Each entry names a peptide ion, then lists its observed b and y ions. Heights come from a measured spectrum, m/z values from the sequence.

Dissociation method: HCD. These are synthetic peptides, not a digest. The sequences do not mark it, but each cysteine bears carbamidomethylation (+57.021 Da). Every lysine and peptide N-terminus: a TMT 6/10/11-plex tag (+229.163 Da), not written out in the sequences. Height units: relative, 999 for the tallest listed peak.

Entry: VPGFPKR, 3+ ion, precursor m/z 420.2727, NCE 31
175.119 [450] = y1
315.218 [80] = y3++
329.239 [509] = b1
388.753 [30] = y4++
417.263 [40] = y5++
465.790 [999] = y6++
483.313 [569] = b3
542.850 [240] = b6++
629.430 [30] = y3
630.381 [170] = b4
727.434 [10] = b5
833.519 [30] = y5
930.572 [110] = y6

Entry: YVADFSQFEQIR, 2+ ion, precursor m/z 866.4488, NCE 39
175.119 [579] = y1
288.203 [120] = y2
393.234 [999] = b1
416.262 [320] = y3
492.302 [490] = b2
545.304 [80] = y4
563.339 [220] = b3
678.366 [949] = b4
692.373 [80] = y5
820.431 [80] = y6
825.434 [260] = b5
907.463 [140] = y7
912.466 [240] = b6
1040.525 [230] = b7
1054.532 [869] = y8
1169.559 [160] = y9
1187.593 [90] = b8
1240.596 [320] = y10
1316.636 [120] = b9
1339.664 [380] = y11
1444.695 [40] = b10
1557.779 [60] = b11

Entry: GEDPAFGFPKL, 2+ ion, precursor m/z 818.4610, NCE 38
287.192 [50] = b1
416.234 [120] = b2
489.360 [20] = y2
531.261 [999] = b3
586.413 [529] = y3
628.314 [20] = b4
699.351 [80] = b5
733.481 [50] = y4
752.914 [50] = b10++
790.502 [100] = y5
846.419 [50] = b6
903.441 [90] = b7
937.571 [50] = y6
1008.608 [20] = y7
1050.509 [80] = b8
1105.661 [190] = y8
1220.688 [10] = y9

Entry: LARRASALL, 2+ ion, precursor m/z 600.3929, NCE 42
132.102 [376] = y1
245.186 [389] = y2
343.254 [675] = b1
363.750 [558] = b4++
399.269 [104] = b5++
414.291 [324] = b2
442.785 [467] = b6++
478.304 [779] = b7++
534.846 [999] = b8++
570.393 [493] = b3
630.393 [506] = y6
857.532 [195] = y8
884.563 [91] = b6

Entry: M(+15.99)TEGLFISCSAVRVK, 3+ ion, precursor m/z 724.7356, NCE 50
376.276 [999] = y1
377.206 [83] = b1
401.279 [42] = y5++
444.795 [83] = y6++
475.344 [541] = y2
607.296 [42] = b3
631.445 [83] = y3
664.317 [208] = b4
730.514 [42] = y4
777.401 [166] = b5
801.551 [42] = y5
847.977 [42] = y13++
888.583 [125] = y6
924.470 [83] = b6
1048.614 [125] = y7
1135.646 [458] = y8
1248.730 [208] = y9
1395.798 [166] = y10
1565.903 [42] = y12

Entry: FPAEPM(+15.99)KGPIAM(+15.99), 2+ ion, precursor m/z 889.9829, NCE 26
377.239 [999] = b1
638.362 [200] = b7++
666.873 [100] = b8++
674.371 [699] = b4
701.867 [500] = y11++
771.941 [699] = b10++
807.460 [899] = b11++
1105.595 [400] = y8
1402.727 [599] = y11

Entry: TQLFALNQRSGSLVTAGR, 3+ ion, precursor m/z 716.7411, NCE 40
175.119 [779] = y1
232.140 [150] = y2
303.178 [190] = y3
331.218 [360] = b1
404.225 [300] = y4
459.276 [689] = b2
502.286 [50] = y10++
503.294 [220] = y5
566.315 [100] = y11++
572.361 [959] = b3
616.378 [140] = y6
623.337 [80] = y12++
651.380 [140] = b9++
679.879 [70] = y13++
694.896 [30] = b10++
703.410 [150] = y7
715.397 [150] = y14++
719.429 [839] = b4
723.407 [80] = b11++
760.431 [390] = y8
766.923 [559] = b12++
788.931 [260] = y15++
790.466 [999] = b5
823.465 [480] = b13++
845.473 [230] = y16++
847.463 [829] = y9
872.999 [190] = b14++
903.550 [310] = b6
909.503 [350] = y17++
923.523 [140] = b15++
959.041 [60] = b16++
987.552 [380] = b17++
1003.564 [30] = y10
1017.593 [170] = b7
1145.652 [100] = b8

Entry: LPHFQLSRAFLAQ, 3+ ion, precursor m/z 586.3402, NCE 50
147.076 [170] = y1
218.114 [50] = y2
289.187 [120] = b3++
343.254 [999] = b1
362.721 [30] = b4++
426.750 [80] = b5++
440.307 [190] = b2
483.292 [10] = b6++
577.366 [130] = b3
604.859 [30] = b8++
724.434 [20] = b4
792.436 [10] = y7
905.520 [20] = y8
1033.579 [10] = y9

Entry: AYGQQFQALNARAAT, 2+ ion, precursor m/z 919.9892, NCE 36
191.103 [92] = y2
301.207 [999] = b1
464.271 [323] = b2
489.278 [61] = y5
521.292 [169] = b3
603.321 [61] = y6
649.351 [184] = b4
716.405 [46] = y7
777.409 [215] = b5
787.442 [77] = y8
789.423 [31] = b12++
824.941 [46] = b13++
915.501 [46] = y9
924.478 [92] = b6
1052.536 [92] = b7
1062.569 [77] = y10
1123.573 [77] = b8
1190.628 [46] = y11
1236.657 [31] = b9
1375.708 [46] = y13
1538.771 [15] = y14

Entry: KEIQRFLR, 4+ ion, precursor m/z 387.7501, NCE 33
175.119 [999] = y1
288.203 [200] = y2
294.218 [210] = b1++
358.739 [649] = b2++
371.910 [220] = b5+++
415.281 [350] = b3++
416.761 [200] = y6++
420.932 [90] = b6+++
435.271 [300] = y3
479.310 [180] = b4++
481.283 [90] = y7++

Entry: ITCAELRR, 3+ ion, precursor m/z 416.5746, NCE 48
166.114 [20] = y2++
175.119 [999] = y1
322.696 [20] = y5++
331.220 [20] = y2
343.254 [589] = b1
402.710 [30] = y6++
444.304 [290] = y3
453.235 [40] = y7++
604.333 [80] = b3
675.370 [20] = b4
804.412 [20] = y6

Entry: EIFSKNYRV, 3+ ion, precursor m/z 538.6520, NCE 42
118.086 [70] = y1
274.187 [90] = y2
359.213 [999] = b1
437.251 [100] = y3
454.779 [40] = y5++
472.297 [799] = b2
498.295 [80] = y6++
532.331 [699] = b5++
551.294 [100] = y4
571.830 [160] = y7++
589.353 [849] = b6++
619.365 [300] = b3
628.372 [210] = y8++
670.884 [360] = b7++
706.397 [140] = b4
908.552 [30] = y5
995.584 [50] = y6
1142.652 [50] = y7
1255.736 [20] = y8

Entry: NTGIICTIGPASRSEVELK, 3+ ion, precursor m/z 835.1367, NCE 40
344.213 [390] = b1
376.276 [999] = y1
445.261 [120] = b2
489.360 [360] = y2
502.282 [440] = b3
615.366 [749] = b4
618.402 [210] = y3
672.888 [70] = y10++
701.399 [190] = y11++
717.471 [190] = y4
728.450 [360] = b5
757.941 [70] = y12++
808.464 [130] = y13++
846.513 [90] = y5
888.481 [350] = b6
893.970 [80] = b15++
933.545 [200] = y6
945.022 [160] = y15++
989.529 [250] = b7
1008.025 [110] = b17++
1030.075 [90] = y17++
1080.598 [140] = y18++
1102.613 [160] = b8
1159.634 [210] = b9
1327.724 [80] = b11
1401.790 [120] = y11

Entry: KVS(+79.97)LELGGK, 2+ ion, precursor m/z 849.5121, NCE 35
376.276 [569] = y1
433.297 [340] = y2
490.319 [579] = y3
587.428 [999] = b1
603.403 [569] = y4
686.497 [420] = b2
732.445 [200] = y5
845.529 [350] = y6